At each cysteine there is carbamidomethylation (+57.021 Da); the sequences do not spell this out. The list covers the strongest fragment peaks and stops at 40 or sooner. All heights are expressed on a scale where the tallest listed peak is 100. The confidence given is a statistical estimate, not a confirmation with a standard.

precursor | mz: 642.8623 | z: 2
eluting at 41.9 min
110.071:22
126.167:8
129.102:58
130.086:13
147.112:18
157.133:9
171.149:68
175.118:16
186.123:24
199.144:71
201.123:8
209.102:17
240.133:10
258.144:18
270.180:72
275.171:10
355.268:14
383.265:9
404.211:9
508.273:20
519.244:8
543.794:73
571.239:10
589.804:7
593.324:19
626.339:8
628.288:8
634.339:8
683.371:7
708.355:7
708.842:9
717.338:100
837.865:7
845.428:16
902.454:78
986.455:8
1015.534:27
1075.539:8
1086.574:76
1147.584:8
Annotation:
mz,ion
129.102,y1-18
130.086,y1-17
147.112,y1
171.149,a2
186.123,GK internal
199.144,b2
258.144,y2-17
270.180,b3
275.171,y2
355.268,a4
383.265,b4
404.211,y3
508.273,y9(2+)
519.244,y4
543.794,y10(2+)
593.324,y11(2+)
634.339,prec-17(2+)
717.338,y6
845.428,y7
902.454,y8
1015.534,y9
1086.574,y10
Plausible peptides: {"VVALGKPTDEQK": "99%"}
Mods: none
Chemical formula: C56H97N15O19
Calculated mass: 1283.7085 Da
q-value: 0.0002
Stretches of unproven order: P7-T8

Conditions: Recorded for this sample: organism: Loripes orbiculatus with symbionts (Candidatus Thiodiazotropha taylori, Shewanella sp.); material: gill tissue; setting: intertidal seagrass sediment. Digest: trypsin. MS instrument: Q Exactive HF | fragmentation: HCD.